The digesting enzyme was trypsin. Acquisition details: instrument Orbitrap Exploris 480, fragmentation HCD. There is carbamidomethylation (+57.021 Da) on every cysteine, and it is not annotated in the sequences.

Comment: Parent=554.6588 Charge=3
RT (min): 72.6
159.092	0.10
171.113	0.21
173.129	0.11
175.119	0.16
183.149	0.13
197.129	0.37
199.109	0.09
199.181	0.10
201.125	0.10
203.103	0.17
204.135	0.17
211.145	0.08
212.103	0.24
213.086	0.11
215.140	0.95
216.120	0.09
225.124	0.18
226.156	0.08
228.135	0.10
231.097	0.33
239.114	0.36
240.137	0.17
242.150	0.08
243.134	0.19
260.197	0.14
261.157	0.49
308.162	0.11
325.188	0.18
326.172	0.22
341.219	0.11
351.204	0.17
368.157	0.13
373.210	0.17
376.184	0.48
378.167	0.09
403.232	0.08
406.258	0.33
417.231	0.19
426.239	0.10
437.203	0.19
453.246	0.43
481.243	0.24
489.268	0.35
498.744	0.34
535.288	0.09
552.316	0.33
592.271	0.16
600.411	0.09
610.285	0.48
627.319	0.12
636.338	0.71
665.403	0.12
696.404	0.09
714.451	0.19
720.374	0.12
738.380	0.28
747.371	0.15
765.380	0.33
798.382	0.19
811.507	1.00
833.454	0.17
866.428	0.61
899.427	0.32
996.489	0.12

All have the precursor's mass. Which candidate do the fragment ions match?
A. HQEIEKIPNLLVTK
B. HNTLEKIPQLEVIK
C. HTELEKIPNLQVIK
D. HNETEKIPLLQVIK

C. Matched ions (b and y): 1 for A, 1 for B, 11 for C and 2 for D.

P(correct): 99%
Annotated peaks: 239.11 is b2, 260.20 is y2, 325.19 is int. IPN, 341.22 is int. LQV, 368.16 is b3, 406.26 is y7 2+, 417.23 is b7-H2O 2+, 426.24 is b7 2+, 453.25 is a4, 481.24 is b4, 552.32 is int. PNLQV, 592.27 is b5-H2O, 600.41 is y5, 610.29 is b5, 665.40 is int. PNLQVI, 714.45 is y6, 720.37 is b6-H2O, 738.38 is b6, 811.51 is y7, 833.45 is b7-H2O